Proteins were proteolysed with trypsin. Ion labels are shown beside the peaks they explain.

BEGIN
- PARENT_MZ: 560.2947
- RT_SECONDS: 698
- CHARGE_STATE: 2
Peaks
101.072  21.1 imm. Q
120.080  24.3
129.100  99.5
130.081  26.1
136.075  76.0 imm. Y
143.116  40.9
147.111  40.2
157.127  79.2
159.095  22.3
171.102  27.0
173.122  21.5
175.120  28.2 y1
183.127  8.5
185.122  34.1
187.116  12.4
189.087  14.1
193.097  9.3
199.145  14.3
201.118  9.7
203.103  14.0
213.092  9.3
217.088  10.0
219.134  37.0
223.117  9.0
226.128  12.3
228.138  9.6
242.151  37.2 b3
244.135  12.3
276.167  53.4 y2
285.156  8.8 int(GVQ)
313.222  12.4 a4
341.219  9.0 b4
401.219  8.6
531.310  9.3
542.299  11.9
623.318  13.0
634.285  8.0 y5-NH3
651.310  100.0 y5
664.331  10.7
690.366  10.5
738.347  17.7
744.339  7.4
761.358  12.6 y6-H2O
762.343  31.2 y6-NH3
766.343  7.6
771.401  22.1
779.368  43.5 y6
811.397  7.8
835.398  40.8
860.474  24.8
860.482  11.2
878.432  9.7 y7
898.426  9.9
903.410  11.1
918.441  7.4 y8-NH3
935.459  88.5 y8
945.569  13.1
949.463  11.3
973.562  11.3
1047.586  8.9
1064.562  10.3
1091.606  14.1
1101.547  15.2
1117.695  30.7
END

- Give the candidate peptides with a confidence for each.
  AIGVQPYDTR
Confidence in the match: 99%

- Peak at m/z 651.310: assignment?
  m/z 651.310 is y5: the last 5 residues (PYDTR), charge 1+.